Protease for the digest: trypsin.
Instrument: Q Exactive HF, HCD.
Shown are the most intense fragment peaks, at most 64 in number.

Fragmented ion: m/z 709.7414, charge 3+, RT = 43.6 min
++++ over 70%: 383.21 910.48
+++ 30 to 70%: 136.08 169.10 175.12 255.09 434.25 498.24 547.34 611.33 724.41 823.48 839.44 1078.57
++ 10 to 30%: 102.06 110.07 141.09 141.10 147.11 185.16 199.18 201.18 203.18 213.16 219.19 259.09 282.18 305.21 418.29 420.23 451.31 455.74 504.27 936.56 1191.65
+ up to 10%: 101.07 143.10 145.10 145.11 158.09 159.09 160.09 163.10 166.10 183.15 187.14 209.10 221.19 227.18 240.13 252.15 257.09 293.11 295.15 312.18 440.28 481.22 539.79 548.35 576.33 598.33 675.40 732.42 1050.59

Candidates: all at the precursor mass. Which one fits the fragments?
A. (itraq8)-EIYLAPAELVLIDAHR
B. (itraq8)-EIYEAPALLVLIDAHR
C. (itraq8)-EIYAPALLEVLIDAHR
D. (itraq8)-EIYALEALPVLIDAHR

Option B, (itraq8)-EIYEAPALLVLIDAHR.

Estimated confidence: 0.99
Peaks accounted for:
m/z 102.06: imm(E)
m/z 110.07: imm(H)
m/z 136.08: imm(Y)
m/z 141.10: int AP-28
m/z 158.09: y1-17
m/z 169.10: int AP
m/z 175.12: y1
m/z 185.16: int LV-28
m/z 199.18: int LL-28
m/z 209.10: int AH
m/z 213.16: int LV
m/z 227.18: int LL
m/z 240.13: int APA
m/z 282.18: int PAL
m/z 293.11: int YE
m/z 295.15: y2-17
m/z 312.18: y2
m/z 383.21: y3
m/z 434.25: b1
m/z 481.22: y4-17
m/z 498.24: y4
m/z 547.34: b2
m/z 611.33: y5
m/z 724.41: y6
m/z 823.48: y7
m/z 839.44: b4
m/z 910.48: b5
m/z 936.56: y8
m/z 1078.57: b7
m/z 1191.65: b8